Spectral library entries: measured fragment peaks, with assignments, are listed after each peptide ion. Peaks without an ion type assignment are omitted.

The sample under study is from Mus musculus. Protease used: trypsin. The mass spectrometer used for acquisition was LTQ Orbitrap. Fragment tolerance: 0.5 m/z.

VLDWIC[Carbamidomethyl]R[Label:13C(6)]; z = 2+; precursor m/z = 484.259
181.14 -> I=24 (y1)
185.24 -> I=94 (a2)
213.15 -> I=126 (b2)
328.29 -> I=81 (b3)
341.25 -> I=104 (y2)
454.33 -> I=186 (y3)
475.18 -> I=86 (prec-18^2)
514.31 -> I=59 (b4)
627.31 -> I=67 (b5)
640.30 -> I=182 (y4)
738.41 -> I=21 (y5-17)
755.44 -> I=1000 (y5)
787.39 -> I=53 (b6)
868.56 -> I=50 (y6)
ID confidence: 0.99

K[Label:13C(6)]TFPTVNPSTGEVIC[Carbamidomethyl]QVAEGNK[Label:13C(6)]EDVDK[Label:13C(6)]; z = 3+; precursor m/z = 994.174
745.50 -> I=116 (y6)
809.23 -> I=144 (y14^2)
915.88 -> I=307 (y25^3)
916.60 -> I=347 (y8)
917.67 -> I=202 (y8 13C)
924.27 -> I=130 (b17-18^2)
951.54 -> I=151 (y17^2)
1027.48 -> I=132 (y9-18)
1094.30 -> I=763 (y20^2)
1116.60 -> I=238 (y10)
1151.37 -> I=574 (y21^2)
1250.47 -> I=235 (b23^2)
1251.53 -> I=261 (y23^2)
1290.85 -> I=297 (y24-18^2)
1299.51 -> I=1000 (y24^2)
1307.97 -> I=339 (b24^2)
1343.48 -> I=164 (y12)
1357.35 -> I=247 (b25^2)
1364.38 -> I=116 (y25-18^2)
1373.44 -> I=429 (y25^2)
1415.11 -> I=450 (b26^2)
1423.87 -> I=540 (y26^2)
ID confidence: 0.99

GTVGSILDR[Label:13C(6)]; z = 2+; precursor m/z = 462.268
240.15 -> I=71 (b3-18)
296.18 -> I=79 (y2)
374.25 -> I=198 (y7-18^2 or a5)
383.24 -> I=256 (y7^2)
402.03 -> I=38 (b5)
409.32 -> I=213 (y3)
453.02 -> I=1000 (prec-18^2)
497.23 -> I=96 (b6-18)
515.15 -> I=41 (b6)
522.18 -> I=103 (y4)
609.31 -> I=190 (y5)
628.36 -> I=42 (b7)
648.34 -> I=42 (y6-18)
666.36 -> I=421 (y6)
743.36 -> I=36 (b8)
765.29 -> I=184 (y7)
ID confidence: 0.99

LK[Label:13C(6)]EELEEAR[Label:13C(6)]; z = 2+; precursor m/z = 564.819
248.18 -> I=84 (b2)
252.20 -> I=141 (y2)
377.36 -> I=64 (b3)
381.28 -> I=60 (y3)
488.30 -> I=29 (b4-18)
506.37 -> I=31 (b4)
508.32 -> I=222 (y8^2)
555.74 -> I=134 (prec-18^2)
601.38 -> I=16 (b5-18)
619.36 -> I=35 (b5)
623.34 -> I=159 (y5)
730.44 -> I=10 (b6-18)
734.40 -> I=41 (y6-18)
748.43 -> I=29 (b6)
752.40 -> I=213 (y6)
753.46 -> I=23 (y6 13C)
859.42 -> I=33 (b7-18)
863.41 -> I=92 (y7-18)
877.37 -> I=126 (b7)
881.45 -> I=1000 (y7)
882.44 -> I=105 (y7 13C)
ID confidence: 0.99

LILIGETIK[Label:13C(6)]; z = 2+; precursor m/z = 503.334
199.14 -> I=125 (a2)
227.18 -> I=242 (b2)
340.30 -> I=100 (b3)
390.26 -> I=60 (y7^2)
453.43 -> I=109 (b4)
553.45 -> I=285 (y5)
639.47 -> I=48 (b6)
666.48 -> I=225 (y6)
779.50 -> I=1000 (y7)
ID confidence: 0.99

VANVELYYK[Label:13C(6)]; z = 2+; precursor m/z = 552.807
171.13 -> I=73 (b2)
285.17 -> I=98 (b3)
316.29 -> I=160 (y2)
356.14 -> I=153 (a4)
384.13 -> I=154 (b4)
467.67 -> I=174 (y7^2)
479.23 -> I=170 (y3)
513.15 -> I=91 (b5)
543.38 -> I=552 (prec-18^2)
592.34 -> I=188 (y4)
609.20 -> I=56 (b6-17)
626.33 -> I=82 (b6)
721.33 -> I=819 (y5)
772.23 -> I=150 (b7-17)
789.22 -> I=96 (b7)
820.29 -> I=388 (y6)
917.39 -> I=52 (y7-17)
934.34 -> I=1000 (y7)
935.30 -> I=88 (y7 13C)
952.22 -> I=89 (b8)
1005.28 -> I=136 (y8)
ID confidence: 0.99